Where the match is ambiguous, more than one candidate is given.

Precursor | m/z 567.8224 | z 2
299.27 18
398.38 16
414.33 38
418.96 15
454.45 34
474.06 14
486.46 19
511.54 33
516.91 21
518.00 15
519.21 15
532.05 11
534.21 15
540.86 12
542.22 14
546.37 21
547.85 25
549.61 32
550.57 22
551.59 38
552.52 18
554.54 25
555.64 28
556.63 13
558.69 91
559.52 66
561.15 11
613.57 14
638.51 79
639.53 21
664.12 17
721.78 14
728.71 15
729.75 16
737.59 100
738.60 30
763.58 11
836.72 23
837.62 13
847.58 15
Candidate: LNAVVSHPAAR
Confidence: 0.99
Modified residues: none; Molecular formula: C49H83N17O14; Theoretical neutral mass: 1133.6305 Da; Precursor error: -0.3 ppm; Intensity explained: 54%; Bond coverage: 7 of 10
Annotated peaks:
414.33	y4
551.59	y5
638.51	y6
737.59	y7
836.72	y8
418.96	y8^2
454.45	y9^2
511.54	y10^2
299.27	b3
398.38	b4
558.69	parent-H2O^2
552.52	y5 iso1
639.53	y6 iso1
738.60	y7 iso1
837.62	y8 iso1

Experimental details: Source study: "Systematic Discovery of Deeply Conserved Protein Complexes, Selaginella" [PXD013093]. Sample: Selaginella moellendorffii. The sample: run type: fraction series; material: green tissue; extract: native protein extract, size exclusion chromatography; fraction: SEC fraction 04. Protein cleavage by trypsin. Run on Orbitrap Fusion Lumos. Low-resolution MS/MS; allow 0.5 m/z on fragment masses.